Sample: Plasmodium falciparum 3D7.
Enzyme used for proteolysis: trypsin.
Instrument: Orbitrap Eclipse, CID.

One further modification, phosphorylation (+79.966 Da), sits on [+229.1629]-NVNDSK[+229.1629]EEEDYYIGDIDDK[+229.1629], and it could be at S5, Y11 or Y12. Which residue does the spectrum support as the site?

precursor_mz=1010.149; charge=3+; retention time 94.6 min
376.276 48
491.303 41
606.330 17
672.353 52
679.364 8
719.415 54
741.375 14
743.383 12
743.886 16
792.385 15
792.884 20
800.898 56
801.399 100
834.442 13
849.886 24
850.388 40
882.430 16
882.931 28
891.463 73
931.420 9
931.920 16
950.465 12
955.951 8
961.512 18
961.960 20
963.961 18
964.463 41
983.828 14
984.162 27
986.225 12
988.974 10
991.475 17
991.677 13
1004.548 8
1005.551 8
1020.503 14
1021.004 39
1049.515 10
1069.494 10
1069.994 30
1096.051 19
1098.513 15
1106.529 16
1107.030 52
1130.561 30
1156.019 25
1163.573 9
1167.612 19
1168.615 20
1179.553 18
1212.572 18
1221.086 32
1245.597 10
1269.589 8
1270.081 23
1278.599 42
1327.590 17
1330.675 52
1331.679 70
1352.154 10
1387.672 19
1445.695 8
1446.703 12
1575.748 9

b10++ at 849.886, y9 at 1330.675 and y10 at 1445.695 can be matched with the modification on S5, but not with it on Y11. Placement on S5 fits b10++ at 849.886, y8 at 1167.612 and y9 at 1330.675; placement on Y12 does not. It sits on S5: [+229.1629]-NVNDS[+79.9663]K[+229.1629]EEEDYYIGDIDDK[+229.1629].

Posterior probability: 99%
Peak identities:
801.399  b10-H3PO4++ 13C
891.463  y6
1331.679  y9 13C
800.898  b10-H3PO4++
719.415  y4
1330.675  y9
672.353  b4
376.276  y1
964.463  b12-H3PO4++ 13C
491.303  y2
850.388  b10++ 13C
882.931  b11-H3PO4++ 13C
849.886  b10++
1168.615  y8 13C
1167.612  y8
963.961  b12-H3PO4++
606.330  y3
1106.529  b15-H3PO4++
743.886  b9-H3PO4++ 13C
931.920  b11++ 13C
882.430  b11-H3PO4++
1020.503  b13-H3PO4++
741.375  b5-H3PO4
834.442  y5
1446.703  y10 13C
743.383  b9-H3PO4++
1069.494  b13++
931.420  b11++
1005.551  y7 13C
1004.548  y7
1445.695  y10